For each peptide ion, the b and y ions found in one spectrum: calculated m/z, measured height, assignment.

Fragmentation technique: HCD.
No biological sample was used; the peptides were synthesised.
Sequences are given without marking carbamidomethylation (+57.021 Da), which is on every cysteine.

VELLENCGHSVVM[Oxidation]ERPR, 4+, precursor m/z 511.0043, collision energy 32
- mz: 175.119; int: 11; annotation: y(1)
- mz: 214.640; int: 4; annotation: y(3)^2
- mz: 229.118; int: 100; annotation: b(2)
- mz: 272.172; int: 5; annotation: y(2)
- mz: 342.202; int: 15; annotation: b(3)
- mz: 376.198; int: 3; annotation: y(9)^3
- mz: 402.213; int: 2; annotation: y(6)^2
- mz: 428.273; int: 5; annotation: y(3)
- mz: 448.548; int: 14; annotation: y(11)^3
- mz: 486.563; int: 30; annotation: y(12)^3
- mz: 495.263; int: 16; annotation: y(8)^2
- mz: 529.577; int: 43; annotation: y(13)^3
- mz: 563.793; int: 17; annotation: y(9)^2
- mz: 567.272; int: 71; annotation: y(14)^3
- mz: 592.304; int: 34; annotation: y(10)^2
- mz: 604.966; int: 36; annotation: y(15)^3
- mz: 672.319; int: 31; annotation: y(11)^2
- mz: 729.340; int: 77; annotation: y(12)^2
- mz: 793.862; int: 84; annotation: y(13)^2
- mz: 850.404; int: 29; annotation: y(14)^2

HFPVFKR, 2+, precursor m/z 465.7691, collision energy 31
- mz: 175.119; int: 13; annotation: y(1)
- mz: 275.179; int: 1; annotation: y(4)^2
- mz: 285.135; int: 46; annotation: b(2)
- mz: 303.214; int: 1; annotation: y(2)
- mz: 323.705; int: 4; annotation: y(5)^2
- mz: 397.240; int: 3; annotation: y(6)^2
- mz: 450.282; int: 2; annotation: y(3)
- mz: 481.256; int: 1; annotation: b(4)
- mz: 549.351; int: 2; annotation: y(4)
- mz: 646.404; int: 100; annotation: y(5)
- mz: 756.419; int: 1; annotation: b(6)
- mz: 793.472; int: 16; annotation: y(6)

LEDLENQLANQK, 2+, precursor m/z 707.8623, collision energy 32
- mz: 147.113; int: 9; annotation: y(1)
- mz: 243.134; int: 59; annotation: b(2)
- mz: 275.171; int: 11; annotation: y(2)
- mz: 358.161; int: 100; annotation: b(3)
- mz: 389.214; int: 44; annotation: y(3)
- mz: 460.251; int: 53; annotation: y(4)
- mz: 471.245; int: 7; annotation: b(4)
- mz: 529.285; int: 1; annotation: y(9)^2
- mz: 573.336; int: 31; annotation: y(5)
- mz: 651.320; int: 1; annotation: y(11)^2
- mz: 701.394; int: 11; annotation: y(6)
- mz: 714.330; int: 3; annotation: b(6)
- mz: 815.437; int: 36; annotation: y(7)
- mz: 842.389; int: 4; annotation: b(7)
- mz: 944.480; int: 31; annotation: y(8)
- mz: 955.473; int: 3; annotation: b(8)
- mz: 1026.510; int: 2; annotation: b(9)
- mz: 1057.564; int: 10; annotation: y(9)
- mz: 1172.591; int: 29; annotation: y(10)
- mz: 1301.633; int: 5; annotation: y(11)

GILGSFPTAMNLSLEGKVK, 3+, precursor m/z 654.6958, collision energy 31
- mz: 147.113; int: 32; annotation: y(1)
- mz: 171.113; int: 39; annotation: b(2)
- mz: 246.181; int: 8; annotation: y(2)
- mz: 284.197; int: 11; annotation: b(3)
- mz: 341.218; int: 3; annotation: b(4)
- mz: 374.276; int: 3; annotation: y(3)
- mz: 431.298; int: 16; annotation: y(4)
- mz: 560.340; int: 3; annotation: y(5)
- mz: 595.334; int: 5; annotation: y(11)^2
- mz: 645.858; int: 4; annotation: y(12)^2
- mz: 694.384; int: 100; annotation: y(13)^2
- mz: 760.456; int: 23; annotation: y(7)
- mz: 767.919; int: 25; annotation: y(14)^2
- mz: 811.435; int: 14; annotation: y(15)^2
- mz: 839.945; int: 30; annotation: y(16)^2
- mz: 844.456; int: 4; annotation: b(9)
- mz: 896.487; int: 14; annotation: y(17)^2
- mz: 987.583; int: 17; annotation: y(9)
- mz: 1118.624; int: 13; annotation: y(10)
- mz: 1189.661; int: 13; annotation: y(11)
- mz: 1387.761; int: 21; annotation: y(13)